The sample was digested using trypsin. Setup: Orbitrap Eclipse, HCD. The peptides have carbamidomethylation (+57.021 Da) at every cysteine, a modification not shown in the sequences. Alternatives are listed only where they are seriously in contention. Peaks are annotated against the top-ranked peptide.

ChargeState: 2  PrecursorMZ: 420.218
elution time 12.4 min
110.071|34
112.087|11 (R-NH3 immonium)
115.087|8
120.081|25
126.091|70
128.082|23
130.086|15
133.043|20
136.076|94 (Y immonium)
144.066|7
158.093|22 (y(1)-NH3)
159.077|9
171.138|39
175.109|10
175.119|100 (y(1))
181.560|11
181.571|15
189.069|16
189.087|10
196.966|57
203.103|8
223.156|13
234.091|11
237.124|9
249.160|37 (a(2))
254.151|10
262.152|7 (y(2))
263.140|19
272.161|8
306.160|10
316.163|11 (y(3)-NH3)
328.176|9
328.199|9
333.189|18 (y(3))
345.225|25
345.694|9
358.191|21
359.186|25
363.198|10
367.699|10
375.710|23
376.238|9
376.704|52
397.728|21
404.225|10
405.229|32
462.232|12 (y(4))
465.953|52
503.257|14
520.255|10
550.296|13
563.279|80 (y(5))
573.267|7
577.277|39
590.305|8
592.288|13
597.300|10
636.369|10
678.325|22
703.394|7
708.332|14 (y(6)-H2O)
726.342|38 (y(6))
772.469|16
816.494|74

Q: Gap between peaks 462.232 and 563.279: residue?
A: Spacing 101.047 -> threonine (T), residue mass 101.048.

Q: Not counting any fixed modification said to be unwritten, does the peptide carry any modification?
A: No.

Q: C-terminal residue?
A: Arginine, symbol R.

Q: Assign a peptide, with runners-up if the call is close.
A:
1. IYTEASR (confidence 0.99)
Probable co-eluting peptide: CTGDVMR/2 at m/z 419.68, with y(2) 306.160, y(3) 405.229, y(4) 520.255, y(5) 577.277, y(6) 678.325